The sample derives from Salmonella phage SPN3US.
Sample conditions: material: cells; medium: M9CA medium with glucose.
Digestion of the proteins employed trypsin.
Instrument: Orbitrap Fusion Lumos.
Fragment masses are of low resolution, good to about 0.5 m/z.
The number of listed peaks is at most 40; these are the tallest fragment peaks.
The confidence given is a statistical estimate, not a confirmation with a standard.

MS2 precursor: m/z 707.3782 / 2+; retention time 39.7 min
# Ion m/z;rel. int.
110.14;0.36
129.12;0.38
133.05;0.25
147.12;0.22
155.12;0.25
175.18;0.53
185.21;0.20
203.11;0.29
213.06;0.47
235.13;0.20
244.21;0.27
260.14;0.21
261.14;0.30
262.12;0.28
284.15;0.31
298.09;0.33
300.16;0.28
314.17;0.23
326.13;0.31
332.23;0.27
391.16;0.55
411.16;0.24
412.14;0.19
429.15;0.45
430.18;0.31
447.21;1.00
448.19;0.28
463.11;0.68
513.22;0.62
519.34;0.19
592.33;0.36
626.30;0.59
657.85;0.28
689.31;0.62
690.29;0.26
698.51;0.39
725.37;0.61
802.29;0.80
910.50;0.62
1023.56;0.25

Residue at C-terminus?
R, that is, arginine.

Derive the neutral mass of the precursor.
By the relation M = (m/z − 1.00728) × 2, M is 1412.742 Da.

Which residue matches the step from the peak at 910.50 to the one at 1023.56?
The gap is 113.06, which matches leucine or isoleucine (L/I), residue mass 113.08.

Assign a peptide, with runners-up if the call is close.
VMC[Carbamidomethyl]IK[Carbamidomethyl]VLGGSHR (prob. 0.90)

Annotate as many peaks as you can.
[(110.14, "immonium H"), (175.18, "y1"), (203.11, "a2"), (213.06, "b2-H2O"), (314.17, "y6²⁺"), (391.16, "b3"), (513.22, "y5"), (592.33, "y10²⁺"), (626.30, "y6"), (657.85, "y11²⁺"), (689.31, "b5"), (690.29, "b5 isotope"), (698.51, "parent-H2O²⁺"), (725.37, "y7"), (910.50, "y8"), (1023.56, "y9")]

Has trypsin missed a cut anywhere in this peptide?
It has none.

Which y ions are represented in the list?
y1, y5, y6, y7, y8, y9, y10 and y11.

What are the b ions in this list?
b3 and b5.